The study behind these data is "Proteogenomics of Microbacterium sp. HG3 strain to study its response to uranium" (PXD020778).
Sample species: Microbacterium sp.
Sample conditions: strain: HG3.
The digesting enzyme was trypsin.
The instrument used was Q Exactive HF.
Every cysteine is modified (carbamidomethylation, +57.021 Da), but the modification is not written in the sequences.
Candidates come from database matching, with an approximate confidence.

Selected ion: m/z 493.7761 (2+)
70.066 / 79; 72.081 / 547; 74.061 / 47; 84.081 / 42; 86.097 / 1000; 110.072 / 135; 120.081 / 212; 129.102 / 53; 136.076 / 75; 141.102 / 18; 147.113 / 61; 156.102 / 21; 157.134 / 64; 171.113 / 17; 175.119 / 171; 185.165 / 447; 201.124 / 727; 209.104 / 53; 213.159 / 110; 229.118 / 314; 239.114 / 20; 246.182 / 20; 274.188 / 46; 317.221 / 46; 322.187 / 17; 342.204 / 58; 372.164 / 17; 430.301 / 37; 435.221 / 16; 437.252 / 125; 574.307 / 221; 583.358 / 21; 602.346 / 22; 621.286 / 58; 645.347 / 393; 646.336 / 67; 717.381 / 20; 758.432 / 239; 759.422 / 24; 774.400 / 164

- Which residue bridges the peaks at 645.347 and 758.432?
  That is a gap of 113.085, so it matches leucine or isoleucine (L/I) (residue mass 113.084).

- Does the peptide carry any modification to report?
  No modification to report.

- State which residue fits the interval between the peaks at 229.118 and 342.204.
  Taking the difference yields 113.086, in agreement with leucine or isoleucine (L/I), residue mass 113.084.

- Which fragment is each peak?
    175.119 y1
  274.188 y2
  437.252 y3
  574.307 y4
  645.347 y5
  758.432 y6
  229.118 b2
  342.204 b3
  201.124 a2
  209.104 internal AH
  322.187 internal IAH
  72.081 immonium V
  86.097 immonium L/I
  110.072 immonium H
  136.076 immonium Y

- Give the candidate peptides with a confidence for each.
  DIIAHYVR, 99%

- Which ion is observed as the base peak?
  The peak at m/z 86.097 is the ion immonium L/I, which here means the immonium ion of leucine or isoleucine.